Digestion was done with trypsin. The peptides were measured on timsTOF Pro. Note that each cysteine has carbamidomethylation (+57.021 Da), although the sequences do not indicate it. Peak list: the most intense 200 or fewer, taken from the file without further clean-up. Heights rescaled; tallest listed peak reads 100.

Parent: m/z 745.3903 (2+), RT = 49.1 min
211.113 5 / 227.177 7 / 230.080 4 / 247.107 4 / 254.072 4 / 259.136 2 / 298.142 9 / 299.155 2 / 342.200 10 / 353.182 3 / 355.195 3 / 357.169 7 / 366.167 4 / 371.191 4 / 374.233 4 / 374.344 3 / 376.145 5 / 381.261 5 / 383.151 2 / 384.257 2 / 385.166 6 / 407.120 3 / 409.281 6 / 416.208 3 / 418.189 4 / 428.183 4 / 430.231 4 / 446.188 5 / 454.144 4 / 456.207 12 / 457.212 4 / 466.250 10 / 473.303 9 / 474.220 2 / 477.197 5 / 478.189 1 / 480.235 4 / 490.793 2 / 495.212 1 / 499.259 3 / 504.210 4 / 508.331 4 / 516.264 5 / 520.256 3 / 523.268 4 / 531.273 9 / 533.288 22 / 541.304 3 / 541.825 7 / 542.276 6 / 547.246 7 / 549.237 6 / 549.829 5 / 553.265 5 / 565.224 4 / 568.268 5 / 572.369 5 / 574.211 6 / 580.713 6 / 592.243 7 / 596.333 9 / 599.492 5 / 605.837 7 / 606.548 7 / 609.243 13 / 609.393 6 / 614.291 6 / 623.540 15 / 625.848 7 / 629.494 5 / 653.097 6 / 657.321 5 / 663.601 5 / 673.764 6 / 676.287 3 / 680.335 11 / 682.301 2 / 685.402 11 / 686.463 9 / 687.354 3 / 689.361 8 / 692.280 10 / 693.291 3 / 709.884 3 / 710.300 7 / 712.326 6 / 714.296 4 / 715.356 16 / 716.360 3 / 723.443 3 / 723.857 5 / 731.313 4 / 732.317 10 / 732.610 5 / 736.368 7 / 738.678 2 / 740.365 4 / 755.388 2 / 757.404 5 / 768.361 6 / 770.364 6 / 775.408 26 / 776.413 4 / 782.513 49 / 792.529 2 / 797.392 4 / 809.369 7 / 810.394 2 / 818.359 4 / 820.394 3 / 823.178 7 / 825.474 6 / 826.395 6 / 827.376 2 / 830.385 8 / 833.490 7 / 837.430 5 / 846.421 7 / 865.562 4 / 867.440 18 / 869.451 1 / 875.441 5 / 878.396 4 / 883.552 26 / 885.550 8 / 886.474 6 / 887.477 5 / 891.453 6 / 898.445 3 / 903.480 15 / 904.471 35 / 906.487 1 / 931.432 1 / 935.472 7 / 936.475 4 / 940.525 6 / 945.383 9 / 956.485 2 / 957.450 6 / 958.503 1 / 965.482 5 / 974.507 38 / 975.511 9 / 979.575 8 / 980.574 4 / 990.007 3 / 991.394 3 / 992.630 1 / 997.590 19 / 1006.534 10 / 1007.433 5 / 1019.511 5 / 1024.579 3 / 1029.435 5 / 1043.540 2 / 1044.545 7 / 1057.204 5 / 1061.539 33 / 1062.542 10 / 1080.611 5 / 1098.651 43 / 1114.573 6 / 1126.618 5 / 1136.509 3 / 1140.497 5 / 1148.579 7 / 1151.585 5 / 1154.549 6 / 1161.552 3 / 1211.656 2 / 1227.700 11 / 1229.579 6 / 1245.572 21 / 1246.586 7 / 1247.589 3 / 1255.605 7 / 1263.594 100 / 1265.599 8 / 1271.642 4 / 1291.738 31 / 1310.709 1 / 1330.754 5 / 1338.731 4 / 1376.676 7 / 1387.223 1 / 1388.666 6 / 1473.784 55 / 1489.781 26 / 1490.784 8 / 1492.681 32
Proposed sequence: LIDSSAQEIVDTAK
Probability correct: 99%
Monoisotopic mass: 1488.7672 Da
Neutral mass: 1488.766 Da
Residues whose order the peaks leave open: E8-I9, V10-K14
Ion assignments:
b2: 227.177
b3: 342.200
int. QEI-H2O: 353.182
int. QEI: 371.191
y4-H2O: 416.208
b5: 516.264
y10 2+: 531.273
y5: 533.288
y13-NH3 2+: 680.335
b7: 715.356
b7 isotope: 716.360
y7-H2O: 757.404
y7: 775.408
y7 isotope: 776.413
b8-H2O: 826.395
b8-NH3: 827.376
y8: 903.480
y9: 974.507
y9 isotope: 975.511
y10-H2O: 1043.540
y10: 1061.539
y10 isotope: 1062.542
y11: 1148.579
b11-NH3: 1154.549
y12-H2O: 1245.572
y12-H2O isotope: 1246.586
y12-H2O 2nd isotope: 1247.589
b12-NH3: 1255.605
y12: 1263.594
y13: 1376.676